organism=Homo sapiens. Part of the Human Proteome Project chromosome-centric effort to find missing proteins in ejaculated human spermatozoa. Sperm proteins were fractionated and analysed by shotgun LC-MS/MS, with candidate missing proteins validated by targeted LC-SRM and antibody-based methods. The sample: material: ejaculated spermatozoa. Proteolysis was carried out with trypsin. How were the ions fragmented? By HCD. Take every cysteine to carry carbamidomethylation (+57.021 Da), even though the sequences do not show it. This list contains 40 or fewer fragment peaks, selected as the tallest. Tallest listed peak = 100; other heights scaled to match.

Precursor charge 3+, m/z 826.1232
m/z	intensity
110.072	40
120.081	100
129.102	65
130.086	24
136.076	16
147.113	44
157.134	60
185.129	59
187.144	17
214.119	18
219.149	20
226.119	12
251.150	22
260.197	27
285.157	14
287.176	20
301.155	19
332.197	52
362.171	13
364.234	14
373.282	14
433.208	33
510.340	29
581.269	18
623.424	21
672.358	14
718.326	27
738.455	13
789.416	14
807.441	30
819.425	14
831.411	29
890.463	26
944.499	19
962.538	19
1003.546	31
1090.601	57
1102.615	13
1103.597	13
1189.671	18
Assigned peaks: 110.072 is immonium H; 120.081 is immonium F; 129.102 is y(1)-18; 130.086 is y(1)-17; 147.113 is y(1); 157.134 is a(2); 185.129 is b(2); 187.144 is y(3)^2; 214.119 is internal-VN; 251.150 is internal-IH; 260.197 is y(2); 285.157 is internal-VNA; 332.197 is b(3); 362.171 is internal-FVD; 364.234 is internal-IHL; 373.282 is y(3); 510.340 is y(4); 623.424 is y(5); 738.455 is y(6); 789.416 is b(7); 890.463 is b(8); 962.538 is y(8); 1003.546 is b(9); 1090.601 is y(10); 1102.615 is b(10); 1189.671 is y(11)
Best hit: ALFVDKDTIVNAVGASHDIHLLK (confidence 99%)
Modified residues: none; Calculated mass: 2475.3486 Da; Explained intensity: 74%; Protein: Dynein regulatory complex subunit 3 (DRC3, Q9H069); Protein positions: 442-464; Observed mass: 2475.348 Da; Order not shown by the fragments: A1-L2, V4-D7, N11-A12, G14-A15, S16-H17